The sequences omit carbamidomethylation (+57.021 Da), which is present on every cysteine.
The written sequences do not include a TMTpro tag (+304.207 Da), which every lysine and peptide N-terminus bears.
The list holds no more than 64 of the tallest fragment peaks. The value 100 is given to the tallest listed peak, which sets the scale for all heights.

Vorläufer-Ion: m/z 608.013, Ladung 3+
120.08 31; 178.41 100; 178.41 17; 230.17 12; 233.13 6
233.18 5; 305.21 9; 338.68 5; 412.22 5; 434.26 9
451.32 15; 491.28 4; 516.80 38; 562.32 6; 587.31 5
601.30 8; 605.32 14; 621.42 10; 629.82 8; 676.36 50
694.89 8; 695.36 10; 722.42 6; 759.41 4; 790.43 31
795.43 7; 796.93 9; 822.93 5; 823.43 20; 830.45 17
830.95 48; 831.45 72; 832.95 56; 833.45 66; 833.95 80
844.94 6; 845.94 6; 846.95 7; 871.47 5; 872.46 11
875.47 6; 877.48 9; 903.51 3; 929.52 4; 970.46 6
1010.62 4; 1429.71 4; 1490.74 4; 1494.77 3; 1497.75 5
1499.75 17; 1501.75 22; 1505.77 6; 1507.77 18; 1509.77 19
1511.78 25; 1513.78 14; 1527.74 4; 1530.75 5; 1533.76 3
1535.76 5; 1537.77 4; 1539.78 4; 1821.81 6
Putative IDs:
1) EQIDIFEGIK, carrying a sodium ion in place of a proton (+21.982 Da) at an undetermined site (prob. 40%)
Fragment matches: 120.08 is imm F; 305.21 is cleaved tag; 434.26 is b1; 451.32 is y1; 516.80 is y6 2+; 562.32 is b2; 621.42 is y3; 694.89 is y9 2+; 790.43 is b4; 903.51 is b5

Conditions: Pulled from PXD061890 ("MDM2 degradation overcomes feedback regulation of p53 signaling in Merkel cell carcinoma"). The sample was sourced from Homo sapiens. Enzyme used for proteolysis: trypsin. Instrument = Orbitrap Fusion Lumos; fragmentation = HCD.